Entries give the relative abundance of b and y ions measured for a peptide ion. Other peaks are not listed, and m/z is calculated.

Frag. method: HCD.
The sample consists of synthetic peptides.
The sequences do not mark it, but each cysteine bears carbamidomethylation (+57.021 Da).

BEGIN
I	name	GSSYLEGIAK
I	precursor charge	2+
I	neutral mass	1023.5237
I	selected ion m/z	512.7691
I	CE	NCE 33
m/z	INTENSITY	annotation
145.061	22	b2
147.113	60	y1
218.150	32	y2
232.093	4	b3
315.695	5	y6^2
331.234	7	y3
388.255	40	y4
395.156	4	b4
397.226	11	y7^2
440.742	3	y8^2
484.258	11	y9^2
508.240	4	b5
517.298	66	y5
630.382	100	y6
793.445	37	y7
880.477	30	y8
END

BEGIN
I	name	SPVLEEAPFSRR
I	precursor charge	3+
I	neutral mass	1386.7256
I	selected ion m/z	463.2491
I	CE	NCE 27
m/z	INTENSITY	annotation
175.119	2	y1
185.092	13	b2
284.160	9	b3
331.220	1	y2
331.690	3	y5^2
367.209	12	y6^2
397.245	2	b4
418.252	1	y3
431.730	10	y7^2
496.251	36	y8^2
526.287	1	b5
552.793	100	y9^2
565.320	1	y4
602.328	72	y10^2
607.314	2	b11^2
650.854	8	y11^2
655.330	1	b6
662.373	1	y5
726.367	1	b7
733.410	1	y6
862.453	1	y7
991.496	1	y8
END

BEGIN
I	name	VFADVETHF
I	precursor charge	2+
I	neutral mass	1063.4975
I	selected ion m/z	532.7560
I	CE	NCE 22
m/z	INTENSITY	annotation
166.086	4	y1
247.144	46	b2
303.145	2	y2
318.181	8	b3
404.193	4	y3
409.688	1	y7^2
433.208	6	b4
450.217	1	b8^2
483.222	12	y8^2
532.277	35	b5
632.304	9	y5
661.319	1	b6
747.331	21	y6
818.368	100	y7
965.436	17	y8
END

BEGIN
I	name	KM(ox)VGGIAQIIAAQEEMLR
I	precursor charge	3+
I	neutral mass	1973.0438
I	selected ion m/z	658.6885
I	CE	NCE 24
m/z	INTENSITY	annotation
175.119	41	y1
288.203	20	y2
375.206	7	b3
401.218	36	b8^2
419.243	15	y3
438.716	9	y7^2
457.760	81	b9^2
474.234	13	y8^2
514.302	38	b10^2
530.776	20	y9^2
548.286	24	y4
549.821	43	b11^2
585.339	13	b12^2
602.333	17	b6
673.370	21	b7
677.329	30	y5
778.411	12	b15^2
800.430	10	y15^2
801.429	87	b8
805.387	54	y6
876.424	73	y7
914.513	65	b9
947.461	100	y8
1060.546	38	y9
END

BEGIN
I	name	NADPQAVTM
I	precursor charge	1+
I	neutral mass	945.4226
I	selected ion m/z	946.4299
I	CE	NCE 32
m/z	INTENSITY	annotation
186.087	52	b2
251.106	14	y2
301.114	31	b3
398.167	9	b4
526.226	20	b5
597.263	100	b6
646.323	46	y6
696.331	67	b7
797.379	9	b8
END

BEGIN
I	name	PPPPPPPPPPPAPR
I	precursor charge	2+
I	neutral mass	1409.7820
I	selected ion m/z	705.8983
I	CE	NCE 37
m/z	INTENSITY	annotation
175.119	2	y1
195.113	81	b2
272.172	2	y2
292.166	13	b3
366.214	69	y7^2
389.218	7	b4
414.740	100	y8^2
440.262	6	y4
463.266	99	y9^2
486.271	2	b5
511.793	72	y10^2
537.314	15	y5
560.319	40	y11^2
608.846	19	y12^2
634.367	30	y6
657.372	4	y13^2
731.420	61	y7
828.473	90	y8
925.525	91	y9
1022.578	98	y10
1119.631	50	y11
1216.684	38	y12
END

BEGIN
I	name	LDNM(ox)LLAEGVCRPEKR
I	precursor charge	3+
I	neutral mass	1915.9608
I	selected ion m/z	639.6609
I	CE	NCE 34
m/z	INTENSITY	annotation
175.119	38	y1
229.118	13	b2
303.214	34	y2
343.161	11	b3
490.197	9	b4
501.269	34	y8^2
529.309	7	y4
565.790	16	y9^2
601.309	73	y10^2
657.851	100	y11^2
714.393	72	y12^2
787.402	2	b7
787.911	10	y13^2
844.932	10	y14^2
845.441	6	y6
902.446	16	y15^2
END

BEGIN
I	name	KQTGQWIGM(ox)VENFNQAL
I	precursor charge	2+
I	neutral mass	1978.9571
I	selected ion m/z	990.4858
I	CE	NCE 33
m/z	INTENSITY	annotation
132.102	31	y1
203.139	8	y2
257.161	19	b2
331.198	17	y3
358.208	16	b3
415.230	7	b4
445.241	11	y4
450.240	5	b8^2
523.758	12	b9^2
543.289	39	b5
573.292	6	b10^2
637.814	5	b11^2
694.835	7	b12^2
729.368	54	b6
768.369	21	b13^2
842.452	100	b7
889.420	12	b15^2
899.473	17	b8
924.939	7	b16^2
1046.509	21	b9
1145.577	19	b10
1274.620	12	b11
1388.663	5	b12
END

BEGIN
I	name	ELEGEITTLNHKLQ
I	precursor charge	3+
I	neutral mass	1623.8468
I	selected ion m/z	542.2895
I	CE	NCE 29
m/z	INTENSITY	annotation
147.076	9	y1
243.134	19	b2
260.160	4	y2
320.182	1	y5^2
372.177	1	b3
376.724	3	y6^2
388.255	7	y3
427.248	17	y7^2
429.198	2	b4
477.772	61	y8^2
525.314	11	y4
534.314	47	y9^2
598.835	16	y10^2
627.346	100	y11^2
639.357	12	y5
683.354	32	b12^2
691.867	54	y12^2
739.896	3	b13^2
748.409	2	y13^2
752.441	6	y6
853.489	11	y7
954.537	16	y8
1067.621	3	y9
END

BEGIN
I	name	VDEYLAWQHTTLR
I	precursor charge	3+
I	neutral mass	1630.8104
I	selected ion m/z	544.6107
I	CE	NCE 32
m/z	INTENSITY	annotation
175.119	32	y1
215.103	97	b2
288.203	8	y2
314.182	14	y5^2
344.145	29	b3
378.212	9	y6^2
389.251	22	y3
471.251	25	y7^2
490.298	43	y4
506.770	91	y8^2
563.312	67	y9^2
627.357	100	y5
644.844	44	y10^2
709.365	29	y11^2
755.416	68	y6
766.878	43	y12^2
941.495	71	y7
1012.532	68	y8
1125.616	19	y9
1288.680	3	y10
END

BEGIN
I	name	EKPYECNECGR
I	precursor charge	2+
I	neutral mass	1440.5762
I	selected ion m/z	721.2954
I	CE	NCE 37
m/z	INTENSITY	annotation
175.119	5	y1
232.140	6	y2
258.145	3	b2
355.198	2	b3
392.171	16	y3
398.147	1	y6^2
518.261	1	b4
521.214	8	y4
544.200	2	y8^2
592.727	30	y9^2
635.257	15	y5
647.304	1	b5
656.774	4	y10^2
795.287	43	y6
924.330	62	y7
1087.393	50	y8
1184.446	100	y9
END

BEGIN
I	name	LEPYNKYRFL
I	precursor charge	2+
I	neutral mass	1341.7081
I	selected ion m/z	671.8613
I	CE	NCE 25
m/z	INTENSITY	annotation
132.102	1	y1
243.134	8	b2
279.170	1	y2
340.187	1	b3
420.740	1	y6^2
435.271	1	y3
502.272	1	y7^2
503.250	1	b4
532.780	2	b8^2
550.798	100	y8^2
598.335	3	y4
606.314	4	b9^2
615.319	4	y9^2
617.293	1	b5
726.430	1	y5
745.388	1	b6
840.473	3	y6
908.451	1	b7
1003.536	1	y7
1064.552	1	b8
1100.589	9	y8
1229.631	1	y9
END

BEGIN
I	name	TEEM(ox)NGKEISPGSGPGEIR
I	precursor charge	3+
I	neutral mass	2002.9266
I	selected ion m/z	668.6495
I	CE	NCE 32
m/z	INTENSITY	annotation
175.119	9	y1
231.098	28	b2
286.164	11	y5^2
288.203	22	y2
314.674	4	y6^2
360.140	7	b3
435.227	100	y9^2
468.192	8	b8^2
474.267	7	y4
478.743	13	y10^2
507.176	5	b4
571.320	29	y5
616.777	3	b11^2
628.341	28	y6
678.240	3	b6
715.373	27	y7
772.395	53	y8
822.904	3	y16^2
869.448	91	y9
887.425	12	y17^2
935.378	16	b8
956.480	29	y10
1048.462	9	b9
1069.564	4	y11
1135.494	13	b10
1198.606	3	y12
END